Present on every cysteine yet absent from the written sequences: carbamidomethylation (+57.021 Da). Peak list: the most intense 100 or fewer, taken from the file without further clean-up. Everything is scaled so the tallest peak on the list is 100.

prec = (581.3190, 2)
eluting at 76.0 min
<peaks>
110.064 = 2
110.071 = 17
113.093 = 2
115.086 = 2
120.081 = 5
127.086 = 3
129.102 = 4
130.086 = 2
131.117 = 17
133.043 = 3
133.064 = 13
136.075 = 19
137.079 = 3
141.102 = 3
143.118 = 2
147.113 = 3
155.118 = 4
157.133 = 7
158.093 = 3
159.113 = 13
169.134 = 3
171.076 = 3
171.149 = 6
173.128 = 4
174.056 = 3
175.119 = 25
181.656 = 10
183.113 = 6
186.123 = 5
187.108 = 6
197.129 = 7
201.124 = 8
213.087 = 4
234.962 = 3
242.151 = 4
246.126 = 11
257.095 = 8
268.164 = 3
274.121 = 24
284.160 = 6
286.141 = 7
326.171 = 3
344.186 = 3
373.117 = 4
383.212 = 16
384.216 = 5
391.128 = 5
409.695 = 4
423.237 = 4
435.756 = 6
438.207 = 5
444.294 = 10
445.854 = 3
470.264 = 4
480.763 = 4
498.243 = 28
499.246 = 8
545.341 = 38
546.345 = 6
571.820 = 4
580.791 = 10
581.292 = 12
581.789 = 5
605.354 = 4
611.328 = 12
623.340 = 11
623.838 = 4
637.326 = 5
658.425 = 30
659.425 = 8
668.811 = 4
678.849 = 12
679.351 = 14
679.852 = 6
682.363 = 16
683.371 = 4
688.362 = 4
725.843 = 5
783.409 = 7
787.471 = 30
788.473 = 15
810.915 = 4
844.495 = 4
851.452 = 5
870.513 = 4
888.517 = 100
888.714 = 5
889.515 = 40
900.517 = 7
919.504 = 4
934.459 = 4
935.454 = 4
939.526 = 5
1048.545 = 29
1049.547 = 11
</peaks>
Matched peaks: 175.119 -> y1+ | 444.294 -> y4+ | 545.341 -> y5+ | 658.425 -> y6+ | 787.471 -> y7+ | 888.517 -> y8+ | 1048.545 -> y9+ | 274.121 -> b2+ | 158.093 -> y1-NH3+ | 870.513 -> y8-H2O+ | 435.756 -> y8-H2O++ | 246.126 -> a2+ | 373.117 -> int(CTE-H2O) | 391.128 -> int(CTE) | 133.043 -> imm. C(cam) | 546.345 -> y5+ iso1 | 659.425 -> y6+ iso1 | 788.473 -> y7+ iso1 | 889.515 -> y8+ iso1 | 1049.547 -> y9+ iso1
Shortlist:
  ICTEITGLVR	99%
Calculated monoisotopic mass: 1160.6223 Da | Mass error: +0.9 ppm | Intensity explained: 46% | Bond coverage: 7 of 9 | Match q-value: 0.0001 | Observed mass: 1160.623 Da | Stretches of unproven order: G7-V9
Apparently also in the isolation window: SVVHSLIDHDGITYTAIDAHR (4+, m/z 580.80): 187.108 -> b2+ | 383.212 -> y3+ | 423.237 -> b4+ | 498.243 -> y4+ | 611.328 -> y5+ | 682.363 -> y6+ | 783.409 -> y7+

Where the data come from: The sample derives from Mycobacterium tuberculosis H37Rv. Proteolysis: trypsin. Acquired on Orbitrap Eclipse.